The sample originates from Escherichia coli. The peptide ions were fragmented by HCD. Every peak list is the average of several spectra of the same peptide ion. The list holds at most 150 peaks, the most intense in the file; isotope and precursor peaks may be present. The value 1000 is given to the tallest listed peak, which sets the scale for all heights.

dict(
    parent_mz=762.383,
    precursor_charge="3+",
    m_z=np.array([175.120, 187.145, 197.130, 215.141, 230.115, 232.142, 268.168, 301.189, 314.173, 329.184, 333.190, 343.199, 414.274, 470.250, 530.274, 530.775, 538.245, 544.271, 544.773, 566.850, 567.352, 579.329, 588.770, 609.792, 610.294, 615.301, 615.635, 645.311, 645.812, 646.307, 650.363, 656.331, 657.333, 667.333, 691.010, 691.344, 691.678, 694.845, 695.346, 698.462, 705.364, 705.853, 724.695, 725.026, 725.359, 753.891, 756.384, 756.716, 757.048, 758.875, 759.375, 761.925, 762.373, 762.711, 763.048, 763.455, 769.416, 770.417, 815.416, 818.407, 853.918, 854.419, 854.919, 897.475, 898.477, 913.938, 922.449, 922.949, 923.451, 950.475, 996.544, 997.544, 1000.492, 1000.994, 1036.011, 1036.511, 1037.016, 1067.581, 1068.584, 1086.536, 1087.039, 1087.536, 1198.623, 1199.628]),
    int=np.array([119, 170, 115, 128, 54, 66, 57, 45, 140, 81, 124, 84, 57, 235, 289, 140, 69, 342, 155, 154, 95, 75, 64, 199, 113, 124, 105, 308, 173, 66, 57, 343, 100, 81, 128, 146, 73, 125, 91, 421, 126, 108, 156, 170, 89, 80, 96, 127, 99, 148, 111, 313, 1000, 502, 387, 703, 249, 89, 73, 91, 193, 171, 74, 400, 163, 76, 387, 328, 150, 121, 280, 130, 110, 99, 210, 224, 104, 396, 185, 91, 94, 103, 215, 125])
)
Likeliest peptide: ITAGVHAENGHMAVQLWHTGR, 99%
Molecular formula: C99H153N33O28S | Residues the ladder does not order: E8-G10
Annotation: 175.120 -> y1 | 187.145 -> a2 | 197.130 -> b2-18 | 215.141 -> b2 | 230.115 -> int TAG | 232.142 -> y2 | 268.168 -> b3-18 | 329.184 -> int TAGV | 333.190 -> y3 | 343.199 -> b4 | 470.250 -> y4 | 544.271 -> b11^2 | 544.773 -> b11^2 M+1 | 579.329 -> b6 | 609.792 -> b12^2 | 610.294 -> b12^2 M+1 | 645.311 -> b13^2 | 645.812 -> b13^2 M+1 | 646.307 -> b13^2 M+2 | 650.363 -> b7 | 656.331 -> y5 | 657.333 -> y5 M+1 | 667.333 -> y18^3 | 691.010 -> y19^3 | 691.344 -> y19^3 M+1 | 691.678 -> y19^3 M+2 | 694.845 -> b14^2 | 695.346 -> b14^2 M+1 | 724.695 -> y20^3 | 725.026 -> y20^3 M+1 | 725.359 -> y20^3 M+2 | 756.384 -> parent-18^3 | 756.716 -> parent-18^3 M+1 | 757.048 -> parent-18^3 M+2 | 758.875 -> b15^2 | 759.375 -> b15^2 M+1 | 769.416 -> y6 | 770.417 -> y6 M+1 | 815.416 -> b16^2 | 818.407 -> y14^2 | 853.918 -> y15^2 | 854.419 -> y15^2 M+1 | 854.919 -> y15^2 M+2 | 897.475 -> y7 | 898.477 -> y7 M+1 | 913.938 -> y16-17^2 | 922.449 -> y16^2 | 922.949 -> y16^2 M+1 | 923.451 -> y16^2 M+2 | 950.475 -> b10 | 996.544 -> y8 | 997.544 -> y8 M+1 | 1000.492 -> y18^2 | 1000.994 -> y18^2 M+1 | 1036.011 -> y19^2 | 1036.511 -> y19^2 M+1 | 1037.016 -> y19^2 M+2 | 1067.581 -> y9 | 1068.584 -> y9 M+1 | 1086.536 -> y20^2 | 1087.039 -> y20^2 M+1 | 1087.536 -> y20^2 M+2 | 1198.623 -> y10 | 1199.628 -> y10 M+1